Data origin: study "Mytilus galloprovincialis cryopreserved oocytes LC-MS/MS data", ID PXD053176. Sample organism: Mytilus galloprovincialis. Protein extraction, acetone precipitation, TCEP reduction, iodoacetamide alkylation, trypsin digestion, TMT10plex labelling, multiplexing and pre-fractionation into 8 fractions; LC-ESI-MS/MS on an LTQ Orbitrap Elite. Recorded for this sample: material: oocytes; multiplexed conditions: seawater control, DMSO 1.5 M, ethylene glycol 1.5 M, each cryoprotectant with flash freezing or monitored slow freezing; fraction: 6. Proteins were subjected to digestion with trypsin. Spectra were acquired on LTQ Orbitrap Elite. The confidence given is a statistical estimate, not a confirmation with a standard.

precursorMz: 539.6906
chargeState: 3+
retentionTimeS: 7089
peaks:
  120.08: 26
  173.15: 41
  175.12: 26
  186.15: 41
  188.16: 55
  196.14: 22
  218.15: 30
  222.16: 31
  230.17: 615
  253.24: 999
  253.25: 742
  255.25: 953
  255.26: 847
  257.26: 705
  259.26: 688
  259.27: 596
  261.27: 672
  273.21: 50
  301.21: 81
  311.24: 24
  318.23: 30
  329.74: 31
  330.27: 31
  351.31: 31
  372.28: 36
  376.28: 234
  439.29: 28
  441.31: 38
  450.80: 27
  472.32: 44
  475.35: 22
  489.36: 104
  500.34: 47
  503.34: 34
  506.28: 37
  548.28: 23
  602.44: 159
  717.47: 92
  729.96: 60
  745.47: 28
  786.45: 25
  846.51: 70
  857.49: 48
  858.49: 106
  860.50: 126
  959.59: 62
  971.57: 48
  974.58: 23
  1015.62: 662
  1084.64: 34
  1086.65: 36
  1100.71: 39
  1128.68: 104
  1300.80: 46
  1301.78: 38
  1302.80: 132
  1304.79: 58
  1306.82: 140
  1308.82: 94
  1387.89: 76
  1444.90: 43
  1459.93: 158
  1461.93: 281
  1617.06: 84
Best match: (+229.16)-AK(+229.16)LEDLLK(+229.16) [0.99]
Modifications: a TMT 6/10/11-plex tag on the N-terminus, a TMT 6/10/11-plex tag on K2 and a TMT 6/10/11-plex tag on K8
Elemental formula: C66[13C]12H136N13[15N]3O19
Monoisotopic mass: 1616.0481 Da
Precursor mass error: +1.1 ppm
Matched intensity: 21%
Backbone bonds with an ion: 7 of 7
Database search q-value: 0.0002
Fragment ions: b5 at 1015.62 | cleaved tag at 230.17 | y1 at 376.28 | y3 at 602.44 | y2 at 489.36 | y4 at 717.47 | prec at 1617.06 | b1 at 301.21 | y5 at 846.51 | y6 at 959.59 | a1 at 273.21 | b2²⁺ at 329.74 | b4²⁺ at 450.80